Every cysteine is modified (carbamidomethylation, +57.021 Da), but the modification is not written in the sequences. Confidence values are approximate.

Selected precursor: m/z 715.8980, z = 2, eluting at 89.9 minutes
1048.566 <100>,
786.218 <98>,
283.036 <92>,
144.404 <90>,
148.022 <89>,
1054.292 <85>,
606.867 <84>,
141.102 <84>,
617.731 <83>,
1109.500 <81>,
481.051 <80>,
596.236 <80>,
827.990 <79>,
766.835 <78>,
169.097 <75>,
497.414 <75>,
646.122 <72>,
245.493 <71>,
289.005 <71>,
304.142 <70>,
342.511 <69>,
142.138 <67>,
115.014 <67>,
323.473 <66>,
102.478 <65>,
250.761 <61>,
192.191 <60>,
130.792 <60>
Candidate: APLTPQLLYETGK (tentative)
Measured neutral mass: 1429.781 Da
Peak assignments:
1048.566 <100> y9+,
786.218 <98> unknown,
283.036 <92> unknown,
144.404 <90> unknown,
148.022 <89> unknown,
1054.292 <85> unknown,
606.867 <84> unknown,
141.102 <84> a2+,
617.731 <83> unknown,
1109.500 <81> unknown,
481.051 <80> unknown,
596.236 <80> unknown,
827.990 <79> unknown,
766.835 <78> unknown,
169.097 <75> b2+,
497.414 <75> unknown,
646.122 <72> unknown,
245.493 <71> unknown,
289.005 <71> unknown,
304.142 <70> unknown,
342.511 <69> unknown,
142.138 <67> unknown,
115.014 <67> unknown,
323.473 <66> unknown,
102.478 <65> unknown,
250.761 <61> unknown,
192.191 <60> unknown,
130.792 <60> unknown

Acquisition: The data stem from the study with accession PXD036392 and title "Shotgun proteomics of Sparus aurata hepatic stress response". Sample species: Sparus aurata. The sample: material: liver; trial: net handling; time: 45 days. The protease here was trypsin. Data acquired on Q Exactive.